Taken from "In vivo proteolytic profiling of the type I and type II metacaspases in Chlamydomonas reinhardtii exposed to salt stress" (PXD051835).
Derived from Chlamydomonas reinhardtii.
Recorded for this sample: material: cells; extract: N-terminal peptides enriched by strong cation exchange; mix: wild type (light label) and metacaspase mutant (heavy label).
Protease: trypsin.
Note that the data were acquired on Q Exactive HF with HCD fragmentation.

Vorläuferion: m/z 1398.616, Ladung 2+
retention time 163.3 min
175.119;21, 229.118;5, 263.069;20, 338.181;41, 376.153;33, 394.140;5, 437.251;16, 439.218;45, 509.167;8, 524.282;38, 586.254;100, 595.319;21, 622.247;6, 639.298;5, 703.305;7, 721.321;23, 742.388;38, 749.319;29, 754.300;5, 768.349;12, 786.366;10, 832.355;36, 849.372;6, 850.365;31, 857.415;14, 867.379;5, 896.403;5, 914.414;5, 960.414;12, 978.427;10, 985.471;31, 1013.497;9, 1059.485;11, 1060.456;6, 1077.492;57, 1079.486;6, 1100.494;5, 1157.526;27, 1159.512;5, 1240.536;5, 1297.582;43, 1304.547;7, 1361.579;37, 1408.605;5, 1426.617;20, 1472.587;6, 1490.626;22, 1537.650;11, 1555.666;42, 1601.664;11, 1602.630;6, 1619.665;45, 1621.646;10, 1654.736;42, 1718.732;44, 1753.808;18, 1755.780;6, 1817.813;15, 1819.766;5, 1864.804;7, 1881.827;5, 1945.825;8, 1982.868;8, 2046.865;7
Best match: QVLDMYTQVVEEGM[Oxidation]GDQDFASVYR
ID confidence: 0.99
Theoretical neutral mass: 2795.2418 Da; Explained intensity: 54%; Protein's organism: Chlamydomonas reinhardtii; Precursor neutral mass: 2795.217 Da; Order not shown by the fragments: Q1-Q8
Assigned peaks: 439.218 = b4-17 | 1619.665 = y14 | 1718.732 = y15 | 1297.582 = y12-64 | 1654.736 = y15-64 | 1555.666 = y14-64 | 338.181 = y2 | 742.388 = y6 | 524.282 = y4 | 1361.579 = y12 | 985.471 = y8 | 1157.526 = y10 | 1490.626 = y13 | 175.119 = y1 | 595.319 = y5 | 1426.617 = y13-64 | 1753.808 = y16-64 | 437.251 = y3 | 1817.813 = y16 | 857.415 = y7 | 1601.664 = y14-18 | 1304.547 = y11 | 1602.630 = y14-17 | 229.118 = internal LD | 1100.494 = y9